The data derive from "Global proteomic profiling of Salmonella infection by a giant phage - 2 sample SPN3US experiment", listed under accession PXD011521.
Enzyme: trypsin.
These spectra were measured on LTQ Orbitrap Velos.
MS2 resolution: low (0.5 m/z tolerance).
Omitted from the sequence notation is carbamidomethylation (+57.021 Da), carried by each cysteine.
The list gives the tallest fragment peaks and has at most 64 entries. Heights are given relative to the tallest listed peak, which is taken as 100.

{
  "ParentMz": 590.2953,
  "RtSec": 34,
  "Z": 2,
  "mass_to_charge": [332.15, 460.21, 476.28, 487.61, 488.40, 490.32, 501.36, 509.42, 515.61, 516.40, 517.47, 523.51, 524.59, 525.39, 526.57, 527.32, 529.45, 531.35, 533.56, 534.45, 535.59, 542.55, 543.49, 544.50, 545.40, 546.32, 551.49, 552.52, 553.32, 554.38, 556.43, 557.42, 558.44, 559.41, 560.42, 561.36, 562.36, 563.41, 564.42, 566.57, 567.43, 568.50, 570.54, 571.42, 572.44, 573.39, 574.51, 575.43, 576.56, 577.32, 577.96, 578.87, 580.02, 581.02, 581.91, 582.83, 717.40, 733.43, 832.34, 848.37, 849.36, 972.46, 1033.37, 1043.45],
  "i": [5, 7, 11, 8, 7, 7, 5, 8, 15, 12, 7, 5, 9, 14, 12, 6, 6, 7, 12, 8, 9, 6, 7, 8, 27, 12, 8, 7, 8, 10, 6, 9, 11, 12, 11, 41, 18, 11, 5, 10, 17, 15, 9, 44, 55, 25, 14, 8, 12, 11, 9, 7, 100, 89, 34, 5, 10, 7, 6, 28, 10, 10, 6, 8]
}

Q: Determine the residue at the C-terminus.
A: K, that is, lysine.

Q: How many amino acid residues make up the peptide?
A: A total of 9 residues.

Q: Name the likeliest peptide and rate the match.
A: LW(diox)DKETLDK
Estimated confidence: 90%

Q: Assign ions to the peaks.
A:
y4	476.28
y6	733.43
y7	848.37
b2	332.15
b8	1033.37
y7 isotope	849.36